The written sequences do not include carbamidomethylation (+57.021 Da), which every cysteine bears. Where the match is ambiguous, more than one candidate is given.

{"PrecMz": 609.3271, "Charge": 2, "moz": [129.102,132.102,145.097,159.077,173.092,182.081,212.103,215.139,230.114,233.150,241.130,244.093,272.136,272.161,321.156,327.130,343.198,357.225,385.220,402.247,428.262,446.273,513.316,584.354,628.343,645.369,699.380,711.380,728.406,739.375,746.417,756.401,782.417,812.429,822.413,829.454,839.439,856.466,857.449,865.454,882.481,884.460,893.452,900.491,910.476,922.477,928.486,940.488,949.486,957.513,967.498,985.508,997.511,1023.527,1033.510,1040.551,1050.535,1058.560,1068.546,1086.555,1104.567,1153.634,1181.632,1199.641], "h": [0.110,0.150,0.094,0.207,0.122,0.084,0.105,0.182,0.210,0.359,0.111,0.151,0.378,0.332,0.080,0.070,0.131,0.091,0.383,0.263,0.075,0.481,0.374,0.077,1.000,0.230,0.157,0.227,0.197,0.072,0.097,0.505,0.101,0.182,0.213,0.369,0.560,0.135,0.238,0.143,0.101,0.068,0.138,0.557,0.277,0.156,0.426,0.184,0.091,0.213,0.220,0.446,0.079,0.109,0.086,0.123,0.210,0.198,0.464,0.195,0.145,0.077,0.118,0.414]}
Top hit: RDIKDQTAGTL
Confidence in the match: near certain, 99%
Monoisotopic mass: 1216.6412 Da
Error: -1.2 ppm
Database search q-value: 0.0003
Neutral mass: 1216.640 Da
Order not shown by the fragments: R1-D2
Annotation: 132.102 y1 | 145.097 internal TA-CO | 159.077 internal GT | 173.092 internal TA | 212.103 internal QT-H2O | 215.139 y2-H2O | 230.114 internal QT | 233.150 y2 | 244.093 internal DQ | 272.136 b2 | 272.161 y3-H2O | 343.198 y4-H2O | 357.225 a3 | 385.220 b3 | 513.316 b4 | 628.343 b5 | 728.406 a6 | 739.375 b6-NH3 | 756.401 b6 | 829.454 a7 | 839.439 b7-H2O | 857.449 b7 | 900.491 a8 | 910.476 b8-H2O | 928.486 b8 | 957.513 a9 | 967.498 b9-H2O | 985.508 b9 | 1058.560 a10 | 1068.546 b10-H2O | 1086.555 b10

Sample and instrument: The analysed material came from Caenorhabditis elegans. The digestion used chymotrypsin.